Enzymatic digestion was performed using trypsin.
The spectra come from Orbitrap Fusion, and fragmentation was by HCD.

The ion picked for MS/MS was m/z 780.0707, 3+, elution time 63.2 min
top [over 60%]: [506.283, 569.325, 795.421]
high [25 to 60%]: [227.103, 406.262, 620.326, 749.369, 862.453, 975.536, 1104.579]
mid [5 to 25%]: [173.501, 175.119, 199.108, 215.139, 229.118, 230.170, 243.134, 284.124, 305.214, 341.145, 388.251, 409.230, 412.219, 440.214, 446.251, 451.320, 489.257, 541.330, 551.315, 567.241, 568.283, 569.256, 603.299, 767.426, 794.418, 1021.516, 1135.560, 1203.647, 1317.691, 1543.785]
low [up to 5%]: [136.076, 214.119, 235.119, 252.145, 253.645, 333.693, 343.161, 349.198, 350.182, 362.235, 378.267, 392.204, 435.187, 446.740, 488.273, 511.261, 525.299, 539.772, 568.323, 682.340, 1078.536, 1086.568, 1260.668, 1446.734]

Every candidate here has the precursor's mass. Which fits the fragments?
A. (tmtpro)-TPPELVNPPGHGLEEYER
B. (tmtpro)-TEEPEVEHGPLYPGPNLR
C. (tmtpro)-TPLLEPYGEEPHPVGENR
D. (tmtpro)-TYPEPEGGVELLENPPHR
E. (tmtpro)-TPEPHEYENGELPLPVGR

D
A count of matched b and y ions gives 2 for A, 2 for B, 2 for C, 21 for D and 2 for E.

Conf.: 99%
Annotation:
| m/z | ion |
|---|---|
| 175.119 | y1 |
| 409.230 | y3 |
| 506.283 | y4 |
| 253.645 | y4++ |
| 620.326 | y5 |
| 749.369 | y6 |
| 862.453 | y7 |
| 975.536 | y8 |
| 488.273 | y8++ |
| 1104.579 | y9 |
| 1203.647 | y10 |
| 1260.668 | y11 |
| 1317.691 | y12 |
| 1446.734 | y13 |
| 1543.785 | y14 |
| 406.262 | b1 |
| 569.325 | b2 |
| 795.421 | b4 |
| 1021.516 | b6 |
| 1078.536 | b7 |
| 1135.560 | b8 |
| 392.204 | y3-NH3 |
| 489.257 | y4-NH3 |
| 603.299 | y5-NH3 |
| 1086.568 | y9-H2O |
| 551.315 | b2-H2O |
| 378.267 | a1 |
| 541.330 | a2 |
| 767.426 | a4 |
| 199.108 | internal PE-CO |
| 214.119 | internal GGV |
| 215.139 | internal EL-CO |
| 227.103 | internal PE |
| 229.118 | internal VE |
| 235.119 | internal PH |
| 243.134 | internal EL |
| 284.124 | internal PEG |
| 341.145 | internal ENP |
| 343.161 | internal EGGV |
| 440.214 | internal PEGGV |
| 567.241 | internal PEPEGG |
| 569.256 | internal PEGGVE |
| 136.076 | immonium Y |
| 305.214 | whole tag |